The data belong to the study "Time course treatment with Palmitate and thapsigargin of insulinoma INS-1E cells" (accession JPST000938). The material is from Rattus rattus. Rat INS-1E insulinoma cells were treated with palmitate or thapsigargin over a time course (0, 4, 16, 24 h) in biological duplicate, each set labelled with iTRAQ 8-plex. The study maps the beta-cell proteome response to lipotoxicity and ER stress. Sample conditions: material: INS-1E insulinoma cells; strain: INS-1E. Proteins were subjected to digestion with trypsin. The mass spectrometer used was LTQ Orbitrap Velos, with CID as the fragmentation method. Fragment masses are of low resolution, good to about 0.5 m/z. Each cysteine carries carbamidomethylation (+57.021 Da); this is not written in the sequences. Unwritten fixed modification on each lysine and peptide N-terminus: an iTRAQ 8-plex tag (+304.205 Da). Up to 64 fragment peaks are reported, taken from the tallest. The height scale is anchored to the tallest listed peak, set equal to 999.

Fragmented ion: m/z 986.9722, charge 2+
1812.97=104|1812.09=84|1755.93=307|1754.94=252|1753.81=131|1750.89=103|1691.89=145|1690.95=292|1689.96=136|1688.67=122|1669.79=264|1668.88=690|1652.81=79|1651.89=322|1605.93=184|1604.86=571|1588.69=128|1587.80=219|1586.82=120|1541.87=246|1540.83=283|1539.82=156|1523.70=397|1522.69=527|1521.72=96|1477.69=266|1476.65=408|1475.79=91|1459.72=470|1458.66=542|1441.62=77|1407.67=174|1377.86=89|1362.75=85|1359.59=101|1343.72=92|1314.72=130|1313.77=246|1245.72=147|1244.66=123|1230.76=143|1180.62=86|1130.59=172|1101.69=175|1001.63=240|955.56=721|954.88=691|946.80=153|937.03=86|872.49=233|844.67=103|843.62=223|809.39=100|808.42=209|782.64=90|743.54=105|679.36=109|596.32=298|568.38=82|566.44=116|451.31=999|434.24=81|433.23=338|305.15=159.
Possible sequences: {"QYM(+15.99)EEENYDK": 0.99}
PTMs: oxidation on M3; Chemical formula: C71[13C]14H129N19[15N]2O30S; Explained intensity: 41%; Backbone bonds with an ion: 9 of 9; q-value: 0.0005; Protein match: Mitochondrial import receptor subunit TOM70 (Tomm70, Q75Q39); Residues whose order the peaks leave open: none
Fragment annotation:
| m/z | ion |
|---|---|
| 433.23 | b1 |
| 434.24 | b1 iso1 |
| 451.31 | y1 |
| 566.44 | y2 |
| 568.38 | a2 |
| 596.32 | b2 |
| 743.54 | b3 |
| 843.62 | y4 |
| 844.67 | y4 iso1 |
| 872.49 | b4 |
| 955.56 | y5-NH3 |
| 1001.63 | b5 |
| 1101.69 | y6 |
| 1130.59 | b6 |
| 1230.76 | y7 |
| 1244.66 | b7 |
| 1359.59 | y8-H2O |
| 1377.86 | y8 |
| 1407.67 | b8 |
| 1522.69 | b9 |
| 1523.70 | b9 iso1 |
| 1540.83 | y9 |
| 1541.87 | y9 iso1 |